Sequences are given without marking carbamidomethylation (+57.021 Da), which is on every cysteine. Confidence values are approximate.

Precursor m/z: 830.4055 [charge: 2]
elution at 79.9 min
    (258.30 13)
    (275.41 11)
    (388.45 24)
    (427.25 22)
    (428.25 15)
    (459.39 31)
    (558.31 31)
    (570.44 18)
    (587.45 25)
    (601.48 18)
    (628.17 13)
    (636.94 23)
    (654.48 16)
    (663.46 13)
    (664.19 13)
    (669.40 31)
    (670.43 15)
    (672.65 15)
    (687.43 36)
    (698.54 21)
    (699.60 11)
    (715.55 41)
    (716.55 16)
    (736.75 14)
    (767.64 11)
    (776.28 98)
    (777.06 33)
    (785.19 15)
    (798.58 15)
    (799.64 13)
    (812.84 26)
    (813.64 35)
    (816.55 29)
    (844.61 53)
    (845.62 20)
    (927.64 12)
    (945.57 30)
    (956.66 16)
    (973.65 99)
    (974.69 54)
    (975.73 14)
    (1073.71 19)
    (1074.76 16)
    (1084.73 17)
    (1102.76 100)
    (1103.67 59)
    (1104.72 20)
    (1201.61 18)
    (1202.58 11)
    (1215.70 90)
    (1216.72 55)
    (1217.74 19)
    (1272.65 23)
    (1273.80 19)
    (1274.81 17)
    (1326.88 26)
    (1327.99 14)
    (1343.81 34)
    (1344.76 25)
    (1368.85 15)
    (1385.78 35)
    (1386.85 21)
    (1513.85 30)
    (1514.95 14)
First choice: [Formyl]-CKQLEEEQQALQK
Confidence: uncertain, 55%
Competing matches: CK[Formyl]QLEEEQQALQK [outside chance, 30%]
These differ only in where the modification sits.
Protein match: Tropomyosin beta chain (TPM2, P07951)
Species: Homo sapiens
Measured neutral mass: 1658.796 Da
Assignments (top candidate):
1102.76,y9
973.65,y8
1215.70,y10
1103.67,y9 iso1
1216.72,y10 iso1
974.69,y8 iso1
844.61,y7
715.55,y6
687.43,b5
1385.78,b11
1343.81,y11
558.31,b4
459.39,y4
669.40,b5-H2O
945.57,b7
1513.85,b12
816.55,b6
1344.76,y11 iso1
587.45,y5
388.45,y3
1272.65,b10
636.94,b10++
427.25,b3-H2O
698.54,y6-NH3
1386.85,b11 iso1
845.62,y7 iso1
1273.80,b10 iso1
1073.71,b8
601.48,b9++
1201.61,b9
570.44,y5-NH3
716.55,y6 iso1
1074.76,b8 iso1
672.65,y11++
736.75,y12++
1514.95,b12 iso1
258.30,y2-NH3
699.60,y6-NH3 iso1
1202.58,b9 iso1
275.41,y2

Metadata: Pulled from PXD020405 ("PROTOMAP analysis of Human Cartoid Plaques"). Sample origin: Homo sapiens. Sample conditions: material: carotid atherosclerotic plaque tissue; clinical group: carotid atherosclerosis; method: SDS-PAGE in-gel tryptic digest, label-free LC-MS/MS; fraction: gel band 14. The protease here was trypsin. The spectra were recorded with CID fragmentation. The fragment scans are low resolution (about ±0.5 m/z).